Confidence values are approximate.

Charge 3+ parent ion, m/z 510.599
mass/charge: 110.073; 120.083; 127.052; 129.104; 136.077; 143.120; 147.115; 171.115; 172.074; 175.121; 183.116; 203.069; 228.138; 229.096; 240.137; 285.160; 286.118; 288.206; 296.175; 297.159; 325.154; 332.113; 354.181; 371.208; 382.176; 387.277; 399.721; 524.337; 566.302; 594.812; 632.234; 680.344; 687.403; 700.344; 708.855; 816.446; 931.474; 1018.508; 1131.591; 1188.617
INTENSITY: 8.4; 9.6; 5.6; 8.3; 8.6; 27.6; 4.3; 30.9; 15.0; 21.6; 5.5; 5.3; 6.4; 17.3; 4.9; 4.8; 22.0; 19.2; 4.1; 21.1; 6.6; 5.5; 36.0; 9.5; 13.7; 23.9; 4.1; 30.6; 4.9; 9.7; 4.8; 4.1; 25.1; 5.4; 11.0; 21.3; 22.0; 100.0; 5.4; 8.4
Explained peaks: imm. H at 110.073; imm. Y at 136.077; a2 at 143.120; b2 at 171.115; GN internal at 172.074; y1 at 175.121; SD internal at 203.069; b3 at 228.138; GGN internal at 229.096; NGI internal at 285.160; GGNG internal at 286.118; y2 at 288.206; b4-NH3 at 325.154; SDE internal at 332.113; b5-NH3 at 382.176; y3 at 387.277; y6-H2O^2+ at 399.721; y4 at 524.337; y9^2+ at 566.302; y10^2+ at 594.812; y12^2+ at 680.344; y5 at 687.403; y13-NH3^2+ at 700.344; y13^2+ at 708.855; y6 at 816.446; y7 at 931.474; y8 at 1018.508; y9 at 1131.591; y10 at 1188.617
Peptide candidates:
1) LGGNGISDEYHVIR - 0.99
Modified residues: none
Chemical formula: C66H104N20O22
Calculated mass: 1528.7634 Da
From protein: Glutaryl-CoA dehydrogenase, mitochondrial (GCDH, Q92947)
Protein positions: 389-402
Observed mass: 1528.775 Da
Order not shown by the fragments: none

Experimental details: Organism of origin: Homo sapiens. Acquired with HCD fragmentation.